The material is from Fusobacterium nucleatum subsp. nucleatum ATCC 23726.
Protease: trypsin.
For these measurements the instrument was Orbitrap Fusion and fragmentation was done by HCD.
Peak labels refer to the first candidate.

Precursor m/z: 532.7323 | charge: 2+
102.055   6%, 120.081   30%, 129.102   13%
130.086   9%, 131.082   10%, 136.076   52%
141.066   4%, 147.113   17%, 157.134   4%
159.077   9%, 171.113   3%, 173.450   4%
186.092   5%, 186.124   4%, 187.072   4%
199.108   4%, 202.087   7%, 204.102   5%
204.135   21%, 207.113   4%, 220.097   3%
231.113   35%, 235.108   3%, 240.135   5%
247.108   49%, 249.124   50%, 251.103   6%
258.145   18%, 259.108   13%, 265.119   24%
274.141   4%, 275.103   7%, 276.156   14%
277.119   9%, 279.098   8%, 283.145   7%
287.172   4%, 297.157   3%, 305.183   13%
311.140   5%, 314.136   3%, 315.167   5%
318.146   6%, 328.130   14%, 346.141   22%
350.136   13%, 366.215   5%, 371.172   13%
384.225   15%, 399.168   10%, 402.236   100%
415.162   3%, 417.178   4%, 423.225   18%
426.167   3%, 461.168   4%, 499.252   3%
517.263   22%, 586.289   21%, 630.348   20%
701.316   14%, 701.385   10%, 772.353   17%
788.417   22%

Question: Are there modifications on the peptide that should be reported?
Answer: The answer is no.

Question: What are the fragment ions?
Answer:
  147.113 y1 +K
  276.156 y2 +E
  423.225 y3 +F
  586.289 y4 +Y
  701.316 y5 +D
  772.353 y6 +A
  129.102 y1-H2O
  130.086 y1-NH3
  258.145 y2-H2O
  275.103 b2-H2O
  346.141 b3-H2O
  461.168 b4-H2O
  102.055 a1
  265.119 a2
  350.136 internal-YAD
  426.167 internal-DYF
  120.081 imm. F
  136.076 imm. Y

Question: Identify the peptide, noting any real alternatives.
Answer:
1) EYADYFEK (confidence 99%)
Probably co-isolated: EFSALDPTGK [z=2] - y2 204.135, b2 277.119, y3 305.183, y4 402.236, y5 517.263, y6 630.348, y7 701.385, y8 788.417